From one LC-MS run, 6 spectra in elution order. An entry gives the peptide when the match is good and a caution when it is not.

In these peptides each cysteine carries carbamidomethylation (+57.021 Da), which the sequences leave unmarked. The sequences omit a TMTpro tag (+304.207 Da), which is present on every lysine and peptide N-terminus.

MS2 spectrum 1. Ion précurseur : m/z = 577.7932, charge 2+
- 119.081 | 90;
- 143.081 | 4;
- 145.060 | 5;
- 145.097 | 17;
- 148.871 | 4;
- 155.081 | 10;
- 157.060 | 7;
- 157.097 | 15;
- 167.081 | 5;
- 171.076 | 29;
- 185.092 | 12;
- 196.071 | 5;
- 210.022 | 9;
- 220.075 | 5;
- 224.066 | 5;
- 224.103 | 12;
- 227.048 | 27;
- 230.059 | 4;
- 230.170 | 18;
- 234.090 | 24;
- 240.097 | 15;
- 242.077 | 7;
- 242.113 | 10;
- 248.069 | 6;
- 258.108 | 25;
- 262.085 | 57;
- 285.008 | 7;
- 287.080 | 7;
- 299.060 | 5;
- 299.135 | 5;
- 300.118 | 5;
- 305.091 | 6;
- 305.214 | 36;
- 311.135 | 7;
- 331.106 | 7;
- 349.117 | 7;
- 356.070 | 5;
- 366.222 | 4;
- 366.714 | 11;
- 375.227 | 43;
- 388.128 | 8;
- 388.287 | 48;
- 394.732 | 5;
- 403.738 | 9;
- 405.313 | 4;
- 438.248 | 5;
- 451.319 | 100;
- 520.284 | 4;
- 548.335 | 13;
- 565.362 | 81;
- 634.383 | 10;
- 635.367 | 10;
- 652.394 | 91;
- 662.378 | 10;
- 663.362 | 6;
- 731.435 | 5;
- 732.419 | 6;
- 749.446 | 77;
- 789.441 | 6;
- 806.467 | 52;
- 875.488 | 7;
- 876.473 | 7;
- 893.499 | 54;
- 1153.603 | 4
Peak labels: nothing assigned
Sequences that fit: no reliable match
Neutral mass: 1153.572 Da

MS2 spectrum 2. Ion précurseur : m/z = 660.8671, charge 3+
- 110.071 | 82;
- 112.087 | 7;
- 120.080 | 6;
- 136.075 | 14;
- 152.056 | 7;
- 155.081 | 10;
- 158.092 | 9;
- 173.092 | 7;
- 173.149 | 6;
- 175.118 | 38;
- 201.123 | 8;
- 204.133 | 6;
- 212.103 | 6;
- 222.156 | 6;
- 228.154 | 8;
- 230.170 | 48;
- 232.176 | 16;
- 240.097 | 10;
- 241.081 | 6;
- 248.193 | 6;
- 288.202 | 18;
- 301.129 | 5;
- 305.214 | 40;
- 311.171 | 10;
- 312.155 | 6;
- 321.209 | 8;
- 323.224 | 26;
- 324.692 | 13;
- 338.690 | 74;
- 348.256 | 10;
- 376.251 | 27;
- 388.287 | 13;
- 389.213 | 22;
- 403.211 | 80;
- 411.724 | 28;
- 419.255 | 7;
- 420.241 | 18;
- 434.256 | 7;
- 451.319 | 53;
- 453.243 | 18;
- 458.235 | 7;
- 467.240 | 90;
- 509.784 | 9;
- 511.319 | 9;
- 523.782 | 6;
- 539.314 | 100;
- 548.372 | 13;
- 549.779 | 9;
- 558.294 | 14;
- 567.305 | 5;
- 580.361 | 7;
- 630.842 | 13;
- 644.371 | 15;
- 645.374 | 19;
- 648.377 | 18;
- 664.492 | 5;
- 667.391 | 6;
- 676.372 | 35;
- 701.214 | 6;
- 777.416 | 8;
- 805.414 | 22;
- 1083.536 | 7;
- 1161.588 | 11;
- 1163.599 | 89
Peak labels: nothing assigned
Sequences that fit: unknown
Neutral mass: 1979.579 Da

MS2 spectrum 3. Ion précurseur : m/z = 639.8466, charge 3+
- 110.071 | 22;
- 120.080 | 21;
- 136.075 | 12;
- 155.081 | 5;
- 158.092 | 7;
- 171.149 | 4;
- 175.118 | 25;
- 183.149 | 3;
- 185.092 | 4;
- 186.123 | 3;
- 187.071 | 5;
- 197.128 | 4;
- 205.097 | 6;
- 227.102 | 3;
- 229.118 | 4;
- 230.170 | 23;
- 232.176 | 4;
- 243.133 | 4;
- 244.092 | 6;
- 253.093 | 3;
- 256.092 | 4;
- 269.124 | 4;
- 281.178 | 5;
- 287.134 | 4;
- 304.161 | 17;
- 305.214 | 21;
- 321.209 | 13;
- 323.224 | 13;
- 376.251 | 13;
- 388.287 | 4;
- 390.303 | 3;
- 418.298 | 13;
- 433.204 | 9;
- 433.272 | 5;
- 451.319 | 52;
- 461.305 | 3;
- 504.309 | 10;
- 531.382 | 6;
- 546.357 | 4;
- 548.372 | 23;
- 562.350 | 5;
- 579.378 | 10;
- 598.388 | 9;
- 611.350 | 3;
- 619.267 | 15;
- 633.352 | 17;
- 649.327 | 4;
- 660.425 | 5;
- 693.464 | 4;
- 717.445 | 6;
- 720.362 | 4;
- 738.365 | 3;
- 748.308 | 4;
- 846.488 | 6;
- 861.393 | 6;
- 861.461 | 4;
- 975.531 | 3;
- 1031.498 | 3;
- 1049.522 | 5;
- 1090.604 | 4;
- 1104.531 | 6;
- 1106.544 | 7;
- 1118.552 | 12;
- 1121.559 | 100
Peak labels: nothing assigned
Sequences that fit: no reliable match
Neutral mass: 1916.518 Da
Several fragments fit a peptide of similar m/z: LLEGEEER, 2+, precursor 639.85. Ions: y1 (175.12) | y2 (304.16) | y3 (433.20) | b2 (531.38) | y5 (619.27) | b3 (660.43) | b4 (717.45) | y6 (748.31) | b5 (846.49) | y7 (861.39) | b6 (975.53)

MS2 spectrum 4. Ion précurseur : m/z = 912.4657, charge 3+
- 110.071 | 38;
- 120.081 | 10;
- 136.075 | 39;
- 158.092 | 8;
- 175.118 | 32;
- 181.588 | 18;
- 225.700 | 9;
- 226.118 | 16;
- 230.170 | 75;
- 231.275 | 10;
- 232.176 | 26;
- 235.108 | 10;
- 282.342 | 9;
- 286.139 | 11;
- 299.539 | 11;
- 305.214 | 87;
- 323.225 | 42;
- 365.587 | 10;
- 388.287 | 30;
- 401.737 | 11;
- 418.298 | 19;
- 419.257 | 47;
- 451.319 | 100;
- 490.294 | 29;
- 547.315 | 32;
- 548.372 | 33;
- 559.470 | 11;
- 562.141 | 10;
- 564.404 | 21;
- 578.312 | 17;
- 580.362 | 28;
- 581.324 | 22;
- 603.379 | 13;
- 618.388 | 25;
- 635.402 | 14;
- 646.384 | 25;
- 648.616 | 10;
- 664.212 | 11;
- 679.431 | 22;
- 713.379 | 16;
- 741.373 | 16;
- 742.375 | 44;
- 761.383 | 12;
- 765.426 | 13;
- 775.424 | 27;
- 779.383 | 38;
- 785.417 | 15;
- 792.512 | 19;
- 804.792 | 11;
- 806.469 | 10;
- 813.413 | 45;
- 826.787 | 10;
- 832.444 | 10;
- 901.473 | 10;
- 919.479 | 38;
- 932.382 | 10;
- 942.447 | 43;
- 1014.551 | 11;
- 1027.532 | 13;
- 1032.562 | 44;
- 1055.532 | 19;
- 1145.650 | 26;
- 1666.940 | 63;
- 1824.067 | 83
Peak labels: nothing assigned
Sequences that fit: not identified
Neutral mass: 2734.375 Da

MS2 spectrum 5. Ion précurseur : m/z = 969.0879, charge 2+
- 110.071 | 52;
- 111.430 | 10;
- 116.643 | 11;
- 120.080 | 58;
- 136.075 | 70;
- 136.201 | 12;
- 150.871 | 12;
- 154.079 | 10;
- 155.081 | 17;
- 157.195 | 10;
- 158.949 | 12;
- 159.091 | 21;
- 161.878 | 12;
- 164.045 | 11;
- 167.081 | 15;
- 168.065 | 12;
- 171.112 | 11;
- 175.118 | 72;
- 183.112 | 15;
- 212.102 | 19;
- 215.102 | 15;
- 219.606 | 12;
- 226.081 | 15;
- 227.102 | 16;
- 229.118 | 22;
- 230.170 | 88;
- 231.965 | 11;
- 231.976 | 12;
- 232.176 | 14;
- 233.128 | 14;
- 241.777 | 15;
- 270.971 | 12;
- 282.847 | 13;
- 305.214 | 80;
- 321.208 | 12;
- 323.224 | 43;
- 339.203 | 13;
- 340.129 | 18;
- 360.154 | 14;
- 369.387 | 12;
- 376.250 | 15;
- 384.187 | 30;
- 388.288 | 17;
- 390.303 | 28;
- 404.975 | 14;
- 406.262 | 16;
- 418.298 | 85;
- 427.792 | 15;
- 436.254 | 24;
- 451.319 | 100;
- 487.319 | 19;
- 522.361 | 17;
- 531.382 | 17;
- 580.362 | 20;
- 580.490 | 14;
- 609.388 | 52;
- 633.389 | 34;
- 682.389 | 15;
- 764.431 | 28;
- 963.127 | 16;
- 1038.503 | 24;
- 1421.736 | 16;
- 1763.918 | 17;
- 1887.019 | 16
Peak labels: nothing assigned
Sequences that fit: unidentified
Neutral mass: 1936.161 Da

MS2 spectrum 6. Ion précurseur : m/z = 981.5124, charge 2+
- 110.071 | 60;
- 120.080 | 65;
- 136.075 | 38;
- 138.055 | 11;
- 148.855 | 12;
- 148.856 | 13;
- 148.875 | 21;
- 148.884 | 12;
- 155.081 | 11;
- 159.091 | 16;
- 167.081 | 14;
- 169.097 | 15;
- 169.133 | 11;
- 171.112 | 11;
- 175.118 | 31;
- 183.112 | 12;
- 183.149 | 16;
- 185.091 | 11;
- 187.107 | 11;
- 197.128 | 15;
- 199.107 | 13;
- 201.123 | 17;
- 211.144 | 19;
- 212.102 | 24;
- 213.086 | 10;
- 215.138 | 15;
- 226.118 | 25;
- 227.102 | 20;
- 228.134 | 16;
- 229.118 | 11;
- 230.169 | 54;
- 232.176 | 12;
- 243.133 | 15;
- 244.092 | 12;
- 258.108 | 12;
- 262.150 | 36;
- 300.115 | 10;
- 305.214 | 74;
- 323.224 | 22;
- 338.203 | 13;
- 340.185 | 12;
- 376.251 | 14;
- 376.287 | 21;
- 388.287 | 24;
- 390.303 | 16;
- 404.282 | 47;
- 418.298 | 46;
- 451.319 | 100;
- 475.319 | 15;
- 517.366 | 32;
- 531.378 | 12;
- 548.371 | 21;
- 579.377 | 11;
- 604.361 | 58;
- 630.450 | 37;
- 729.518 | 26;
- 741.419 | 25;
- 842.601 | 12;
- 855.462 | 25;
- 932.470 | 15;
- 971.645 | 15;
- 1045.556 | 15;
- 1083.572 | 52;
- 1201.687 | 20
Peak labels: nothing assigned
Sequences that fit: no reliable match
Neutral mass: 1961.010 Da

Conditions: Sample from Mus musculus. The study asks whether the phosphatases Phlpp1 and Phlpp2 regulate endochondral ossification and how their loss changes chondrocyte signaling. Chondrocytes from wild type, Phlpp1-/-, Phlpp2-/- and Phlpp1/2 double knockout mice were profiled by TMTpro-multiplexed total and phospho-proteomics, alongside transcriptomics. Experimental condition: material: chondrocytes; extract: total protein (unenriched); fraction: 02. The protease here was trypsin. Acquisition instrument: Orbitrap Fusion Lumos.